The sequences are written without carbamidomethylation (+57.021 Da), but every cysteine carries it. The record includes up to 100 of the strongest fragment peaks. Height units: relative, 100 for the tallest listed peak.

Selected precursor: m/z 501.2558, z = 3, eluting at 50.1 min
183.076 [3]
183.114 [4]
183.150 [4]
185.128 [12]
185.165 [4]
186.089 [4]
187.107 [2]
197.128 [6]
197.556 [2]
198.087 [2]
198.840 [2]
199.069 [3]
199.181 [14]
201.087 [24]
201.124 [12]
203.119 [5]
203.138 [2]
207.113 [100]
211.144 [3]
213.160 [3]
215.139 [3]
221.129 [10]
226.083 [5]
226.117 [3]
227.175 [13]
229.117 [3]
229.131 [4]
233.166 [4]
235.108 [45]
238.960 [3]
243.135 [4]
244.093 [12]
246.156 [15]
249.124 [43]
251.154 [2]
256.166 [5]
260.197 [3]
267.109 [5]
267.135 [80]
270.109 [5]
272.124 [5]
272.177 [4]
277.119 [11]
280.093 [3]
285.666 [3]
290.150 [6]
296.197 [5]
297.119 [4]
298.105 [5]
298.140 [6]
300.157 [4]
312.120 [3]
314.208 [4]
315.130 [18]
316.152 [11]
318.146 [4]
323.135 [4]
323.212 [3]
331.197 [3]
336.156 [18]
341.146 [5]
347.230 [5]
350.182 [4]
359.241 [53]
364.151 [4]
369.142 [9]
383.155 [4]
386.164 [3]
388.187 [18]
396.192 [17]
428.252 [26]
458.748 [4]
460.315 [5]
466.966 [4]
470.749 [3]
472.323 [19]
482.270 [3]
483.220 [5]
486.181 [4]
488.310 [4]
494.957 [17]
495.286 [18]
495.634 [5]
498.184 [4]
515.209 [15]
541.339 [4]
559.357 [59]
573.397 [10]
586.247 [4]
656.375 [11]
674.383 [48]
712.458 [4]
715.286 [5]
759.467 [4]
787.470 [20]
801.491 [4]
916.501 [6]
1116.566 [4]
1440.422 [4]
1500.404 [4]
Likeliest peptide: AEANEAELDSILAR, 99%
Theoretical neutral mass: 1500.7420 Da
Precursor error: +2.4 ppm
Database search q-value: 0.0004
Measured neutral mass: 1500.746 Da
Cleavage: one end was not made by the enzyme
Order taken from the database: A1-E2, A13-R14
Peaks accounted for: 183.076 [b2-H2O]; 201.087 [b2]; 229.131 [y2-NH3]; 246.156 [y2]; 272.124 [b3]; 296.197 [int. SIL-H2O]; 297.119 [int. EAN-H2O]; 298.140 [int. LDS-H2O]; 314.208 [int. SIL]; 315.130 [int. EAN]; 316.152 [int. LDS]; 359.241 [y3]; 369.142 [b4-NH3]; 386.164 [b4]; 472.323 [y4]; 498.184 [b5-NH3]; 515.209 [b5]; 541.339 [y5-H2O]; 559.357 [y5]; 586.247 [b6]; 656.375 [y6-H2O]; 674.383 [y6]; 715.286 [b7]; 787.470 [y7]; 916.501 [y8]

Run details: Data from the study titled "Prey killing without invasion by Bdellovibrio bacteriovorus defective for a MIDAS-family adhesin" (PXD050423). Proteomics of empty E. coli prey bdelloplasts left after predation by a Bdellovibrio bacteriovorus mutant lacking the MIDAS adhesin gene bd0875. The aim was to show that predator proteins secreted during failed invasion remain in the dead prey. A single enriched sample was analysed. Sample details: organism: Escherichia coli prey with Bdellovibrio bacteriovorus predator; strain: B. bacteriovorus HD100 Δbd0875 on E. coli S17-1; material: empty bdelloplasts enriched by Percoll gradient; genotype: predator deletion of bd0875 (MIDAS adhesin). Protein digestion was performed with trypsin. Tandem mass spectra were obtained on Q Exactive by means of HCD fragmentation.